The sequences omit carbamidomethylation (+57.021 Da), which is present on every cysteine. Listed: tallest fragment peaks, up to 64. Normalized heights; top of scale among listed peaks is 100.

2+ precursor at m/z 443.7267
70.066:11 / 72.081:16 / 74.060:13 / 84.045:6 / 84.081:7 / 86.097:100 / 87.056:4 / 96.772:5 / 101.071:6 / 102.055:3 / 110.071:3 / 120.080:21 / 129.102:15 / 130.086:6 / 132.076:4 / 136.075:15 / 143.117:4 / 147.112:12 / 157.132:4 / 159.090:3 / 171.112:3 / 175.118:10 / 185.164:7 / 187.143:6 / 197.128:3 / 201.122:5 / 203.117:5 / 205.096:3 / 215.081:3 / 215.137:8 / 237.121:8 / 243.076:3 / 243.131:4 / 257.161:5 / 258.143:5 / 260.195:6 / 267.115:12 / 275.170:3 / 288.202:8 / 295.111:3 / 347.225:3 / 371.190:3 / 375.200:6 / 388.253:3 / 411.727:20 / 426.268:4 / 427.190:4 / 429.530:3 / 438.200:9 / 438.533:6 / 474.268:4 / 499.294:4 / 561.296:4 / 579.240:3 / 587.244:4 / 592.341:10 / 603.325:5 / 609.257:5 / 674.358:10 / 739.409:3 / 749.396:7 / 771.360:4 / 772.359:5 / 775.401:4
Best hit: M(ox)FGFLKQ
ID confidence: 35%
Not ruled out: something unlisted (confidence 65%)
Measured neutral mass: 885.439 Da
Explained peaks: 84.045: imm(Q-NH3), 84.081: imm(K-NH3), 86.097: imm(L/I), 101.071: imm(Q), 120.080: imm(F), 257.161: y2-H2O, 258.143: y2-NH3, 267.115: a2, 275.170: y2, 295.111: b2, 388.253: y3, 411.727: prec-CH4SO++, 592.341: y5, 739.409: y6

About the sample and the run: Digest: trypsin. Run on Q Exactive, fragmented with HCD.